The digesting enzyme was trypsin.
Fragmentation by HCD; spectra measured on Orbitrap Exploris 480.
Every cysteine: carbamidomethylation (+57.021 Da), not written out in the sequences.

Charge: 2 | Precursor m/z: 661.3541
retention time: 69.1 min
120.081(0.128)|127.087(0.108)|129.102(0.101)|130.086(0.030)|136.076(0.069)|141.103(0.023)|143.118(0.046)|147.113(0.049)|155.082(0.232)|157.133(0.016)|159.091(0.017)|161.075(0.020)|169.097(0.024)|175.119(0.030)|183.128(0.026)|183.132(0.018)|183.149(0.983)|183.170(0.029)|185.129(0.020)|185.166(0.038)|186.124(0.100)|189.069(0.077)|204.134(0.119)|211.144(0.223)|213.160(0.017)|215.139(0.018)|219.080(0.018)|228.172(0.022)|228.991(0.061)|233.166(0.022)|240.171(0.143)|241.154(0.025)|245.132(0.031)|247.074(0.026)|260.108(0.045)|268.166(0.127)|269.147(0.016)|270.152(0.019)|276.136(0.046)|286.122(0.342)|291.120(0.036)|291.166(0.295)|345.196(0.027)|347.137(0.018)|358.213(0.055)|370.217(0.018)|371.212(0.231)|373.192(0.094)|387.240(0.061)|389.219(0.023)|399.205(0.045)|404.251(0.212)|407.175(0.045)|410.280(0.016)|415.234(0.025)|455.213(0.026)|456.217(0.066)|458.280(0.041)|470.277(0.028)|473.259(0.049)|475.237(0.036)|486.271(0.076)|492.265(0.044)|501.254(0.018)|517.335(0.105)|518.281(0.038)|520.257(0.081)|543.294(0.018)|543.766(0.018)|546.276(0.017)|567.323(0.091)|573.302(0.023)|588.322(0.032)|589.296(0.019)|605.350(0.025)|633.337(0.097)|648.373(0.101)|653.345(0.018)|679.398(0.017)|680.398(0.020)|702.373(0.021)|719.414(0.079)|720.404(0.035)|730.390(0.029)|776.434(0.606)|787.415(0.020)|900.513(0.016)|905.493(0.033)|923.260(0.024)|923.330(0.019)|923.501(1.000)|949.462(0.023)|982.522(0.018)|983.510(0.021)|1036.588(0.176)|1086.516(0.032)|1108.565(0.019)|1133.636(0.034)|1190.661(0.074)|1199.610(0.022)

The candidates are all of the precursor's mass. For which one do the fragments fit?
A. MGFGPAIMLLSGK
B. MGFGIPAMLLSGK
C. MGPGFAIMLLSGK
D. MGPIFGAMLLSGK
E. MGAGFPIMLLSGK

D, MGPIFGAMLLSGK. Matches (b and y ions) = 10 for A, 11 for B, 12 for C, 17 for D and 11 for E.

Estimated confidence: high
Annotation: 147.113 is y1 | 204.134 is y2 | 291.166 is y3 | 404.251 is y4 | 517.335 is y5 | 648.373 is y6 | 719.414 is y7 | 776.434 is y8 | 923.501 is y9 | 1036.588 is y10 | 1133.636 is y11 | 567.323 is y11^2 | 1190.661 is y12 | 189.069 is b2 | 286.122 is b3 | 399.205 is b4 | 546.276 is b5 | 129.102 is y1-18 | 130.086 is y1-17 | 186.124 is y2-18 | 905.493 is y9-18 | 161.075 is a2 | 371.212 is a4 | 518.281 is a5 | 127.087 is int. GP-28 | 155.082 is int. GP | 183.149 is int. PI-28 | 211.144 is int. PI | 245.132 is int. ML | 260.108 is int. GAM | 268.166 is int. GPI | 276.136 is int. FGA | 358.213 is int. PIF | 373.192 is int. GAML | 389.219 is int. IFGA | 407.175 is int. FGAM | 415.234 is int. GPIF | 486.271 is int. PIFGA | 120.081 is Imm-F